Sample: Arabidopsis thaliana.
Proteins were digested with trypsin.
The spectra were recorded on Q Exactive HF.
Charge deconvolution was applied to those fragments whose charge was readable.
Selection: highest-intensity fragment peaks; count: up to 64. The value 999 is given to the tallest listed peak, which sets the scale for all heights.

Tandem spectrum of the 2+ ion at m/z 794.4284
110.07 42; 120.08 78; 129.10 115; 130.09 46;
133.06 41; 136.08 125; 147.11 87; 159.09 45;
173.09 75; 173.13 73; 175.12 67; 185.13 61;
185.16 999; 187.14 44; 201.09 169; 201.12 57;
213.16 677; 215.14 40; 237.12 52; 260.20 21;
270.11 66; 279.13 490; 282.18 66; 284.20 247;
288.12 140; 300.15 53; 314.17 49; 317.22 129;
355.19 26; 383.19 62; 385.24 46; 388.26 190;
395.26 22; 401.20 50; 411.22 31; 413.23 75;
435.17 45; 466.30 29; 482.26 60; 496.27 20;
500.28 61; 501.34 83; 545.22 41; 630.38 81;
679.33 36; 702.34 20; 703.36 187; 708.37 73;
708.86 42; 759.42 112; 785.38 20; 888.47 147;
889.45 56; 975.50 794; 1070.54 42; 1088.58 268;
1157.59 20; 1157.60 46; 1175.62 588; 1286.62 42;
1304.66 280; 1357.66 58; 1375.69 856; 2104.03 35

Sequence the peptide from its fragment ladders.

Charge 2+ and m/z 794.4284 put the neutral mass of the precursor at 1586.842 Da.

y ladder as read from the C-terminus, with water plus a proton (19.018) as the base:
y1 147.11: +128.09 = K
y2 260.20: +113.09 = L/I
y3 317.22: +57.02 = G
y4 388.26: +71.04 = A
y5 501.34: +113.08 = L/I
y6 630.38: +129.04 = E
y7 759.42: +129.04 = E
y8 888.47: +129.05 = E
y9 975.50: +87.03 = S
y10 1088.58: +113.08 = L/I
y11 1175.62: +87.04 = S
y12 1304.66: +129.04 = E
y13 1375.69: +71.03 = A
Remainder from the last y ion to MH+: 212.16 = possibly L/I + V (order not shown)

b-ion ladder, read starting at the N-terminus, from a single proton (1.007):
b2 213.16: +212.15 = possibly L/I + V (order not shown)
b3 284.20: +71.04 = A
b5 500.28: +216.08 = possibly D + T, or E + S (order not shown)

These steps get as far as [212.15]AESLSEEELAGLK, leaving the gaps open. Read L as L or I.

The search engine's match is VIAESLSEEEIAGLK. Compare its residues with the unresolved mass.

212.15 Da is VI, whose residues add up to 212.152.
Total: 1586.840 Da calculated, 1586.842 Da from the precursor.

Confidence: secure
Labelled peaks: 129.10 [y1-H2O], 130.09 [y1-NH3], 147.11 [y1], 173.09 [int AE-CO], 173.13 [int SL-CO], 185.13 [int IA], 185.16 [a2], 201.09 [int AE], 201.12 [int SL], 213.16 [b2], 260.20 [y2], 270.11 [int AES-H2O], 284.20 [b3], 288.12 [int AES], 317.22 [y3], 388.26 [y4], 401.20 [int IAES], 482.26 [b5-H2O], 500.28 [b5], 501.34 [y5], 630.38 [y6], 759.42 [y7], 888.47 [y8], 975.50 [y9], 1088.58 [y10], 1157.60 [y11-H2O], 1175.62 [y11], 1304.66 [y12], 1375.69 [y13]